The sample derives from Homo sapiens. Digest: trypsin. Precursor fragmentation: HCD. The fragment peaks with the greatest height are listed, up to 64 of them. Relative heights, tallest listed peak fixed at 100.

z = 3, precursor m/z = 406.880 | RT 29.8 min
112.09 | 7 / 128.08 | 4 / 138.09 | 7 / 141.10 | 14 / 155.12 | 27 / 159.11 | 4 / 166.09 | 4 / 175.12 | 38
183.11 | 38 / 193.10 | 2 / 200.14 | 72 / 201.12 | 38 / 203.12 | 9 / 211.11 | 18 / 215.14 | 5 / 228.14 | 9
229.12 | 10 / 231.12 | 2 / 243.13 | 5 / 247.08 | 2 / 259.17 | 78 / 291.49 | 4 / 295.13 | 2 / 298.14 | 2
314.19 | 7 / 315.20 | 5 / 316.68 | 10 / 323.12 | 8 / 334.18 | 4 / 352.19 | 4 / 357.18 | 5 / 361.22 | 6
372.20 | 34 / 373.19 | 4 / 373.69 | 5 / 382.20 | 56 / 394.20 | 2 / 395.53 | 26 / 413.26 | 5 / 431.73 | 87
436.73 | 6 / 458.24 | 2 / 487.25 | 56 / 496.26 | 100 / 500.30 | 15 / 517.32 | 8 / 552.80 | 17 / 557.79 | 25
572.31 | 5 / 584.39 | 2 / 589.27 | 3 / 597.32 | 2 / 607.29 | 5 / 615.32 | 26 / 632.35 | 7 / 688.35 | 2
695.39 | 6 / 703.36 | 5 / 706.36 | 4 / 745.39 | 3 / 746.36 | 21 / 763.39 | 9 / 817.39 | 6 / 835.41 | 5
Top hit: NLEVMDSVRR, strong, 90%
Modified residues: none
Molecular formula: C49H87N17O17S
Backbone bonds with an ion: 7 of 9
Observed mass: 1217.618 Da
Fragment matches:
y8^2+: 496.26
y7^2+: 431.73
y4^2+: 259.17
a2: 200.14
y6^2+: 382.20
y8-H2O^2+: 487.25
y1: 175.12
internal-EV-CO: 201.12
y5-NH3: 615.32
y6-NH3: 746.36
b2-NH3: 211.11
y9^2+: 552.80
y4-NH3: 500.30
internal-EV: 229.12
y5^2+: 316.68
y6: 763.39
b2: 228.14
internal-VM-CO: 203.12
y4: 517.32
immonium R-NH3: 112.09
y2-NH3: 314.19
y5: 632.35
b3: 357.18
internal-LE: 243.13
y6-NH3^2+: 373.69
internal-LE-CO: 215.14
y3-NH3: 413.26
y6-H2O^2+: 373.19
y6-H2O: 745.39
internal-MD: 247.08
internal-DSVR: 458.24
internal-VM: 231.12